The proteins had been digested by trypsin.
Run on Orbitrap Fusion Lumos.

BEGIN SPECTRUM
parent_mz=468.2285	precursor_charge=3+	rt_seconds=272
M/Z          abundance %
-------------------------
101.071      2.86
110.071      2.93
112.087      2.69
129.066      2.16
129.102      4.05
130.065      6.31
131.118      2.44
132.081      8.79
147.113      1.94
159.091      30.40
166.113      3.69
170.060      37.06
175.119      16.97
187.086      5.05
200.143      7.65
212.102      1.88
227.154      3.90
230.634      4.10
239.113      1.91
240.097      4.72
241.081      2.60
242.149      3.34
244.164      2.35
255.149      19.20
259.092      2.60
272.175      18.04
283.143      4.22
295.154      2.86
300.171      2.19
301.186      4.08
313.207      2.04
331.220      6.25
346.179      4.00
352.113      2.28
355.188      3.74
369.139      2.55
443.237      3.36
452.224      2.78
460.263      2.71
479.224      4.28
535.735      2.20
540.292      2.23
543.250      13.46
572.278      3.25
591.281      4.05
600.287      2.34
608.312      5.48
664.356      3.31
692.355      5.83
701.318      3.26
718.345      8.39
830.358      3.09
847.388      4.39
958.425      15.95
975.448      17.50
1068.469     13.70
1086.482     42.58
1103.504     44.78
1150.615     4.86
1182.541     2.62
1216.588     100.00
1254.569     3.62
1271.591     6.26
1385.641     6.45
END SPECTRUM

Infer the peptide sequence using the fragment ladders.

The precursor at m/z 468.2285, charge 3+, has a neutral mass of 1401.664 Da.

y series, C-terminal end first, starting from the mass of water plus a proton (19.018):
y1 175.119: +156.101 = R
y2 331.220: +156.101 = R
y3 460.263: +129.043 = E
y5 718.345: +258.082 = possibly E + E
y6 847.388: +129.043 = E
y7 975.448: +128.060 = Q
y8 1103.504: +128.056 = Q
y9 1216.588: +113.084 = L/I
From the end of the y ladder to the whole peptide (MH+): 186.08 = W

So far the sequence reads WLQQE(258.082 Da)ERR, with masses in place of the unread parts. I and L are not distinguished.

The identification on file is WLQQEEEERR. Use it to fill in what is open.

258.082: EE, 258.085 by calculation
Total: 1401.664 Da calculated, 1401.664 Da from the precursor.

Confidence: 99%
Assigned peaks: {"Q immonium": 101.071, "R-NH3 immonium": 112.087, "W immonium": 159.091, "y2 2+": 166.113, "y1": 175.119, "y3 2+": 230.634, "int(EE-H2O)": 241.081, "int(LQ)": 242.149, "int(EE)": 259.092, "a2": 272.175, "y4 2+": 295.154, "b2": 300.171, "y2-H2O": 313.207, "y2": 331.220, "y3-NH3": 443.237, "y3": 460.263, "y7-H2O 2+": 479.224, "y8-H2O 2+": 543.250, "y4-NH3": 572.278, "y9-NH3 2+": 600.287, "y5-NH3": 701.318, "y5": 718.345, "y6-NH3": 830.358, "y6": 847.388, "y7-NH3": 958.425, "y7": 975.448, "y8-NH3": 1086.482, "y8": 1103.504, "y9": 1216.588}